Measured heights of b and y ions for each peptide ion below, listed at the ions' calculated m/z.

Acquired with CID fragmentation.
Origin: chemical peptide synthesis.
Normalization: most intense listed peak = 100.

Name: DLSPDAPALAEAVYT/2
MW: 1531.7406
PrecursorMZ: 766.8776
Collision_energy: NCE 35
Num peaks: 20
229.118 3 b2
283.129 26 y2
316.150 21 b3
382.197 2 y3
453.234 5 y4
528.230 4 b5
582.277 17 y5
599.267 81 b6
653.314 37 y6
696.320 2 b7
837.435 2 y8
880.441 43 b9
934.488 100 y9
951.478 23 b10
1005.525 9 y10
1080.521 14 b11
1151.558 12 b12
1217.605 32 y12
1250.626 79 b13
1413.690 1 b14

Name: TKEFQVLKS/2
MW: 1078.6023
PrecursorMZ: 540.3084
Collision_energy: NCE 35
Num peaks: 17
230.150 22 b2
234.145 18 y2
347.229 10 y3
359.193 18 b3
367.198 7 b6^2
423.740 2 b7^2
446.297 11 y4
487.787 20 b8^2
489.785 17 y8^2
506.261 10 b4
574.356 8 y5
634.320 10 b5
721.424 38 y6
733.388 27 b6
846.472 100 b7
850.467 80 y7
974.567 3 b8

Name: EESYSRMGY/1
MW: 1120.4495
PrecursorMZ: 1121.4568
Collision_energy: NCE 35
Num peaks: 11
370.143 2 y3
509.188 4 b4
526.244 3 y4
596.220 2 b5
613.276 4 y5
752.321 20 b6
776.340 6 y6
863.372 100 y7
883.361 4 b7
940.383 18 b8
992.414 57 y8

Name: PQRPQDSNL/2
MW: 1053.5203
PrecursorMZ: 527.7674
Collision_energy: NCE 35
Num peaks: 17
226.119 9 b2
246.145 9 y2
333.177 6 y3
361.683 14 b6^2
382.220 49 b3
405.199 8 b7^2
415.212 2 y7^2
448.204 11 y4
462.220 100 b8^2
479.272 2 b4
607.331 14 b5
673.315 37 y6
722.358 37 b6
809.390 14 b7
829.416 14 y7
923.433 5 b8
957.475 2 y8